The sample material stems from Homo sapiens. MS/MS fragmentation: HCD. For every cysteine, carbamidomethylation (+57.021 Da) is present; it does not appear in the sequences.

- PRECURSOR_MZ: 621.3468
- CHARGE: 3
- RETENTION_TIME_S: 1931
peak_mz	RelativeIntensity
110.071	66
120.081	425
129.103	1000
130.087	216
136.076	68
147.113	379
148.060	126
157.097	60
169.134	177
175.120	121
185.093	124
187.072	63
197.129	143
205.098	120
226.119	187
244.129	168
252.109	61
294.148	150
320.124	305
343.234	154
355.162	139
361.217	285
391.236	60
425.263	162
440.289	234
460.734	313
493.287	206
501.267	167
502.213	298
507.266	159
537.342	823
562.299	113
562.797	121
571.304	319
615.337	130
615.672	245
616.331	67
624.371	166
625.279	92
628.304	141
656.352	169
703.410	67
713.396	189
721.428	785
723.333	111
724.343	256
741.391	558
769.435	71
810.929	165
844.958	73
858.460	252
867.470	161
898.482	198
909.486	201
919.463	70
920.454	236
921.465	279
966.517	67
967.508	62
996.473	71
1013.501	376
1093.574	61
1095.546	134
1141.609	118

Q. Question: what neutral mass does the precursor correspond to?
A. That works out to 1861.019 Da: (m/z − 1.00728) × 3.

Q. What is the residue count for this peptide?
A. Residues: 16.

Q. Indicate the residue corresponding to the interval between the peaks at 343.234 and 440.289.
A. The peaks are 97.055 apart, matching proline (P) with residue mass 97.053.

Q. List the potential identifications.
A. KLNHYLEDKPSPPPVK [99%]

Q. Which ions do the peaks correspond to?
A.
m/z 147.11: y1
m/z 343.23: y3
m/z 440.29: y4
m/z 537.34: y5
m/z 624.37: y6
m/z 721.43: y7
m/z 361.22: y7^2
m/z 425.26: y8^2
m/z 1093.57: y10
m/z 810.93: y14^2
m/z 867.47: y15^2
m/z 493.29: b4
m/z 656.35: b5
m/z 769.44: b6
m/z 898.48: b7
m/z 1013.50: b8
m/z 507.27: b8^2
m/z 1141.61: b9
m/z 571.30: b9^2
m/z 858.46: b15^2
m/z 129.10: y1-H2O
m/z 130.09: y1-NH3
m/z 703.41: y7-H2O
m/z 996.47: b8-NH3
m/z 562.30: b9-H2O^2
m/z 562.80: b9-NH3^2
m/z 615.34: p-H2O^3
m/z 615.67: p-NH3^3
m/z 157.10: internal PS-CO
m/z 169.13: internal PV-CO
m/z 185.09: internal PS
m/z 197.13: internal PV
m/z 244.13: internal DK
m/z 252.11: internal NH
m/z 391.24: internal PPPV
m/z 110.07: imm H
m/z 136.08: imm Y